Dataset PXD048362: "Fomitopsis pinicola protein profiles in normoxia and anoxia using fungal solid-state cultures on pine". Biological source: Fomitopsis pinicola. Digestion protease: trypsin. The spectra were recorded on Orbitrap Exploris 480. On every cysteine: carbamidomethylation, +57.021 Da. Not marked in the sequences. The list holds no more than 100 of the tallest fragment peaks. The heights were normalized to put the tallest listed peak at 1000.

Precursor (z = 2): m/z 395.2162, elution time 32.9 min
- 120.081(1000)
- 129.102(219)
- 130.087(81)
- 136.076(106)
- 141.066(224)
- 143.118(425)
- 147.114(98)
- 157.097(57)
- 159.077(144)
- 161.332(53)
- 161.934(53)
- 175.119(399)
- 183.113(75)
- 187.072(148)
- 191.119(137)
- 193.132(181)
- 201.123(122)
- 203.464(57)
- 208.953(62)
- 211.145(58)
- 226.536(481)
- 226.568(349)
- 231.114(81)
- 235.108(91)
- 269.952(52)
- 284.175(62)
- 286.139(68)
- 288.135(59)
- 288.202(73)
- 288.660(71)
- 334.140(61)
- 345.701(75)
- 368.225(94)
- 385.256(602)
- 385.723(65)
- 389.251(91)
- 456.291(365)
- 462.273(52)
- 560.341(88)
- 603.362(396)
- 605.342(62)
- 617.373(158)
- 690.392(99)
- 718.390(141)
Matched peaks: 175.12 = y1 +R; 288.20 = y2 +I; 385.26 = y3 +P; 456.29 = y4 +A; 603.36 = y5 +F; 718.39 = y6 +D; 187.07 = b2 +AD; 334.14 = b3 +F; 368.23 = y3-NH3; 159.08 = a2; 211.15 = int(PI); 120.08 = Imm-F
Peptide candidates: {"ADFAPIR": "confident"}
Molecular formula: C36H56N10O10
Mass error: -0.3 ppm
Intensity explained: 47%
Bonds covered: 6 of 6
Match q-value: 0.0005
Measured neutral mass: 788.418 Da
Residues the ladder does not order: none